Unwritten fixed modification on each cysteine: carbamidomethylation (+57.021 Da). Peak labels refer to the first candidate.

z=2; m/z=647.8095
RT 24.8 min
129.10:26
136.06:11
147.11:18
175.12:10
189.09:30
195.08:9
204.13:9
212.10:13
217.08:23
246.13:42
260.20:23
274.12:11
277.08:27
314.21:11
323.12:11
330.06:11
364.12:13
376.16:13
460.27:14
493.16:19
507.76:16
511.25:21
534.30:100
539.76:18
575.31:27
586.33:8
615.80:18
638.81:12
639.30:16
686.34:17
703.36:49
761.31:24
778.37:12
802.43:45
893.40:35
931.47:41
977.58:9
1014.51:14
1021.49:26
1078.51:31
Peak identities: 175.12 is y1, 246.13 is a2, 274.12 is b2, 511.25 is y8(2+), 534.30 is y4, 638.81 is parent-18(2+), 639.30 is parent-17(2+), 761.31 is b6, 778.37 is y6, 893.40 is y7, 1021.49 is y8
Possible peptides: {"CLKDEDPYVR": 0.99}
Mods: only the fixed ones; Formula: C55H87N15O19S; Share of listed intensity explained: 35%; Bond coverage: 5 of 9; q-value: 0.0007; Neutral mass: 1293.604 Da; Order not shown by the fragments: C1-L2, E5-D6, P7-V9
Likely interfering peptide: SEM(ox)EVQDAELK [z=2] - 147.11 is y1, 217.08 is b2, 260.20 is y2, 364.12 is b3, 460.27 is y4, 493.16 is b4, 575.31 is y5, 703.36 is y6, 802.43 is y7, 931.47 is y8, 1078.51 is y9

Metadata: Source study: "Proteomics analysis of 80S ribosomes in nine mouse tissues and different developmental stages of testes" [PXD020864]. The sample comes from Mus musculus. Sample details: material: testis; time: 4 weeks postnatal; extract: 80S ribosome (monosome) proteins. Cleaved with trypsin. The mass spectrometer used was Orbitrap Fusion Lumos, with HCD as the fragmentation method.